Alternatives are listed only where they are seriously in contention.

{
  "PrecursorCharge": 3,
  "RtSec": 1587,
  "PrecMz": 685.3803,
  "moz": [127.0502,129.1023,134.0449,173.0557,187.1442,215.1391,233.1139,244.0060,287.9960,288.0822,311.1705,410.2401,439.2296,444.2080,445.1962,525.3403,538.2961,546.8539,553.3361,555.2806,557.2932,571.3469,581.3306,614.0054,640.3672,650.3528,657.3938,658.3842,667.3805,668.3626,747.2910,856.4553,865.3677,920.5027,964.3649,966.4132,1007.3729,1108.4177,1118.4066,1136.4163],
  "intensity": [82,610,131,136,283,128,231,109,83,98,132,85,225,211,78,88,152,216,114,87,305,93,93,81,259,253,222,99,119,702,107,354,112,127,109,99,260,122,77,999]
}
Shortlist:
1. TIKPDVQKSKEYFSKQK (confidence 0.60)
Fragment assignments: {"y1-H2O+": 129.1023, "a2+": 187.1442, "b2+": 215.1391, "b5-NH3+": 538.2961, "y15+++": 614.0054, "y14++": 856.4553, "y15++": 920.5027}
Further peaks fit a co-eluting peptide: GDDDTSRMEEVD (2+), giving y1+ 134.0449, b2+ 173.0557, y2+ 233.1139, b3+ 288.0822, b7+ 747.2910, y7+ 865.3677, y8+ 966.4132, b9+ 1007.3729, b10+ 1136.4163

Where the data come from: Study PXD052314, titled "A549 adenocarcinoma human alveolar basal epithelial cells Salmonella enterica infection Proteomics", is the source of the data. The study covers Escherichia coli and Homo sapiens. Sample conditions: strain: A549; material: cells. The workflow contained no protease digestion step. Fragmentation was carried out by HCD, with Orbitrap Exploris 480 as the instrument.